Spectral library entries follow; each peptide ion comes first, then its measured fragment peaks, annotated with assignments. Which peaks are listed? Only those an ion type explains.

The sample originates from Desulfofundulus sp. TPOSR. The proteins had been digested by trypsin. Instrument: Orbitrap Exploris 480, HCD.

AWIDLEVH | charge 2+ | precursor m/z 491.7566
110.072 15 H immonium
156.078 95 y1
159.093 13 W immonium
201.125 14 int. ID-CO
229.120 22 int. ID
230.130 82 a2
255.148 55 y2
258.125 100 b2
342.206 18 int. IDL
358.163 22 int. DLE
384.193 9 y3
457.234 21 int. DLEV
471.247 24 int. IDLE
497.274 35 y4
612.304 48 y5
707.382 12 y6-H2O
725.385 71 y6
Confidence: almost certain, 99%

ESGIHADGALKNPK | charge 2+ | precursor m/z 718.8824
110.072 17 H immonium
129.103 23 y1-H2O
226.156 15 y2-H2O
244.166 68 y2
274.106 12 b3
341.184 13 y3-NH3
358.210 27 y3
496.256 8 a5
506.240 13 b5-H2O
524.249 22 b5
525.791 64 y10^2
582.333 8 y11^2
588.295 8 b12-H2O^2
595.286 11 b6
597.305 8 b12^2
610.846 9 y12^2
654.359 18 y13^2
709.878 100 parent-H2O^2
727.449 18 y7
842.477 25 y8
913.515 43 y9
933.452 8 b10-H2O
951.450 17 b10
1050.569 34 y10
1061.544 6 b11-H2O
1175.593 26 b12-H2O
Confidence: almost certain, 99%

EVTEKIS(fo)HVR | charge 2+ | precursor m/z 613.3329
102.055 7 a1
175.120 22 y1
201.124 58 a2
203.103 4 int. TE-CO
211.109 8 b2-H2O
229.119 21 b2
231.098 10 int. TE
274.189 7 y2
312.157 17 b3-H2O
330.167 7 b3
359.195 5 int. TEK
384.232 18 y6^2
411.248 53 y3
439.747 8 y7-H2O^2
441.200 5 b4-H2O
448.753 10 y7^2
459.207 4 b4
490.271 7 y8-H2O^2
499.277 77 y8^2
526.275 41 y4
548.812 19 y9^2
587.305 7 b5
604.328 100 parent-H2O^2
639.360 67 y5
682.379 6 b6-H2O
700.391 6 b6
767.456 51 y6
797.407 6 b7-H2O
815.419 11 b7
896.499 30 y7
979.539 4 y8-H2O
980.523 4 y8-NH3
997.547 67 y8
1051.540 5 b9
Confidence: highly likely, 90%